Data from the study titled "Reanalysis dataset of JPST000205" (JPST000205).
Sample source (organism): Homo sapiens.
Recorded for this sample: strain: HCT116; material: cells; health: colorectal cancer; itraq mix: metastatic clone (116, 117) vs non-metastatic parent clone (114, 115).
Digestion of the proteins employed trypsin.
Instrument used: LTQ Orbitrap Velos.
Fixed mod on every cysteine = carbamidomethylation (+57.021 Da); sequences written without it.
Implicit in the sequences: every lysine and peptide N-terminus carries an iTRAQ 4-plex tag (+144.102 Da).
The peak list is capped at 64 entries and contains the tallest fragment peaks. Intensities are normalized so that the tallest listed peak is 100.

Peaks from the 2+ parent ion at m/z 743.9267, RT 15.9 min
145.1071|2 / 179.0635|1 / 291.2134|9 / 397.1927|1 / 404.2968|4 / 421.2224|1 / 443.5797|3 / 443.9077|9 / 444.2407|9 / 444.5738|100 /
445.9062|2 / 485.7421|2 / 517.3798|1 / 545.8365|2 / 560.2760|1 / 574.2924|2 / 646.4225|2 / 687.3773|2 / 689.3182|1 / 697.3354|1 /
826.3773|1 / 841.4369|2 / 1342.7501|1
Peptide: HDGKDEIIK (fairly high, 90%)
Molecular formula: C57[13C]9H111N16[15N]3O19; Calculated mass: 1485.8517 Da; Share of listed intensity explained: 16%; Cleavages seen: 5 of 8; Protein: Cytoplasmic FMR1-interacting protein 1 (CYFIP1, Q7L576); Location: 1189-1197; Order not shown by the fragments: H1-D2, G3-D5
Peaks accounted for: 145.1071 whole tag, 291.2134 y1+, 397.1927 b2+, 404.2968 y2+, 421.2224 b5++, 485.7421 b6++, 517.3798 y3+, 545.8365 y7++, 646.4225 y4+, 841.4369 b5+